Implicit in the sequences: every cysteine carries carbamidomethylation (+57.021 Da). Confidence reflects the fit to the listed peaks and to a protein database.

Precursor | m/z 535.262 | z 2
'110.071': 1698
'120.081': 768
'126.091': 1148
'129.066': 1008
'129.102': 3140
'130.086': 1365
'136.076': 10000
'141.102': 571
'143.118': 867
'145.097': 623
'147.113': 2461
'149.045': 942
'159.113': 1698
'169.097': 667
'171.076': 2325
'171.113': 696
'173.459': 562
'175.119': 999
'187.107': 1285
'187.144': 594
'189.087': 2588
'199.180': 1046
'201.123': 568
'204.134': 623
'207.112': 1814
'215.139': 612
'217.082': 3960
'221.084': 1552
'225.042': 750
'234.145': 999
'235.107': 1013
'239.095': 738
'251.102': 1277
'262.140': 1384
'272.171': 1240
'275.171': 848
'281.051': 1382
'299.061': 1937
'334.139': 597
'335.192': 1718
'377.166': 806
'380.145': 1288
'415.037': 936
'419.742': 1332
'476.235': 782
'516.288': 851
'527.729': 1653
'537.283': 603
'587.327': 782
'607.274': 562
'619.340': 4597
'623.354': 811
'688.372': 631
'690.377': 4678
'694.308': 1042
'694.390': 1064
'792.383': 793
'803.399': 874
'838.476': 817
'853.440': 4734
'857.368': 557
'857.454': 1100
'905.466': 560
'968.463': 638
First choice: TDYAGNITSK
Reliability: 0.99
Not ruled out: n/a
Monoisotopic mass: 1068.5088 Da | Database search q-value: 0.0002 | Residues the ladder does not order: G5-I7
Explained peaks:
136.076	imm Y
853.440	y(8)
690.377	y(7)
619.340	y(6)
217.082	b(2)
129.102	y(1)-H2O
189.087	a(2)
147.113	y(1)
207.112	internal YA-CO
335.192	y(3)
130.086	y(1)-NH3
380.145	b(3)
235.107	internal YA
129.066	internal AG
234.145	y(2)
968.463	y(9)
215.139	internal IT
187.144	internal IT-CO

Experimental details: Cecal microbial cells incubated anaerobically at 37 °C in 10-fold diluted Gifu medium with 4 g/l inulin or U-13C-inulin; proteins trypsin-digested; label-free DDA LC-MS/MS on Orbitrap Fusion. Protein cleavage by trypsin. Which instrument and fragmentation? Orbitrap Fusion and HCD.